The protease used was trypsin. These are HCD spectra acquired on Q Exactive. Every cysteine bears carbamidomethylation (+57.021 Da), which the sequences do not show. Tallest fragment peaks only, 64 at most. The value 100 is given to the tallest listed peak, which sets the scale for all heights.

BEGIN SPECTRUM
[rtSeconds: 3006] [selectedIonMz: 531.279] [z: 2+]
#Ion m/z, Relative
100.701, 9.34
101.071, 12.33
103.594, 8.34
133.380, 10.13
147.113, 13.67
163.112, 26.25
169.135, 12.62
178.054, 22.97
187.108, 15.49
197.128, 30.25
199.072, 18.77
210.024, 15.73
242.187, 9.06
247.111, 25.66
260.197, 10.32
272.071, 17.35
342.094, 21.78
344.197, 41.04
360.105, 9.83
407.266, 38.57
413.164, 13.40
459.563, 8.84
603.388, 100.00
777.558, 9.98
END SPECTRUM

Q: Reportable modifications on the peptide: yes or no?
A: None to report.

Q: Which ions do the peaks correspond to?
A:
147.11 y1 +K
260.20 y2 +L
407.27 y3 +F
603.39 y5 +PV
360.11 b3 +EDD
242.19 y2-H2O
342.09 b3-H2O
344.20 int PVF

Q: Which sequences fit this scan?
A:
#1 EDDVPVFLK | near certain